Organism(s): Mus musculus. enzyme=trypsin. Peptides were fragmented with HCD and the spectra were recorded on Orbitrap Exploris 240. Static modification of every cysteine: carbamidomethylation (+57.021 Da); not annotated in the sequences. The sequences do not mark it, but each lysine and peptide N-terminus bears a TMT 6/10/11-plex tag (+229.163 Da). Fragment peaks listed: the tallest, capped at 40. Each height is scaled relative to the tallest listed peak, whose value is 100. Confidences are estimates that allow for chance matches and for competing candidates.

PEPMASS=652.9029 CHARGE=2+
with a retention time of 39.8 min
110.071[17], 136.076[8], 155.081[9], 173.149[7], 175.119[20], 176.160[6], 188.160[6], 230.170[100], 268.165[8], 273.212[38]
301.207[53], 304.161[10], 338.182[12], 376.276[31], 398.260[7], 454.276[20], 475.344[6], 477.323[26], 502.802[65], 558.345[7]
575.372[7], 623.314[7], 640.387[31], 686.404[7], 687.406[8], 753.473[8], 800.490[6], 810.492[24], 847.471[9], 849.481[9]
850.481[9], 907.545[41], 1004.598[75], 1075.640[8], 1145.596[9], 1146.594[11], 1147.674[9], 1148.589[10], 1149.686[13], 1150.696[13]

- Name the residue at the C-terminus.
  The residue is lysine (K).

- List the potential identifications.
  APPGLYTK
Match confidence: almost certain
Close rivals: n/a

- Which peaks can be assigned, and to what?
  136.076 is imm(Y) | 155.081 is internal PG | 230.170 is intact tag | 268.165 is internal PGL | 273.212 is a1+ | 301.207 is b1+ | 376.276 is y1+ | 398.260 is b2+ | 454.276 is y6++ | 477.323 is y2+ | 502.802 is y7++ | 640.387 is y3+ | 753.473 is y4+ | 810.492 is y5+ | 907.545 is y6+ | 1004.598 is y7+

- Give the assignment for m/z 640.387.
  That's y3+ at m/z 640.387, in other words the last 3 residues (YTK), charge 1+.

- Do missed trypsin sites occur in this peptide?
  There are none.